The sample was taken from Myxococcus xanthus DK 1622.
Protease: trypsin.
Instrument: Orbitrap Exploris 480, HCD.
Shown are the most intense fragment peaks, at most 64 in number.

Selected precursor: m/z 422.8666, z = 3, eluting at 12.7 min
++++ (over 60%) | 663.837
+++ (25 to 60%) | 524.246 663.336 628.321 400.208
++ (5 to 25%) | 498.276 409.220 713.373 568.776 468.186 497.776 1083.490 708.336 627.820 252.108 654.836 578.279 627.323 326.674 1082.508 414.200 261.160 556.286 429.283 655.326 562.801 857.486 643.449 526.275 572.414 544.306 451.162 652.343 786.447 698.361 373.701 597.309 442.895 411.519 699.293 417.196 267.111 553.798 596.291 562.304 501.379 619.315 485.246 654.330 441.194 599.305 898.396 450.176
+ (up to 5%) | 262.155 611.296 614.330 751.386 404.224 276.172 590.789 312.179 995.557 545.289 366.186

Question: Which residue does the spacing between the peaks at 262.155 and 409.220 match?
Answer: A gap of 147.065 fits phenylalanine (F), residue mass 147.068.

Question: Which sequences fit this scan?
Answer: NHTDFKDFSR
Conf.: 0.99

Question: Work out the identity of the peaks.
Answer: 252.108 is b2 | 262.155 is y2 | 326.674 is y5++ | 400.208 is y6++ | 409.220 is y3 | 417.196 is precursor-NH3+++ | 450.176 is b4-H2O | 451.162 is b4-NH3 | 468.186 is b4 | 524.246 is y4 | 652.343 is y5
Probably co-isolated: IFVAMEHANKDGKPK [z=4] - 261.160 is b2 | 429.283 is y4 | 544.306 is y5 | 562.304 is b5 | 786.447 is y7 | 857.486 is y8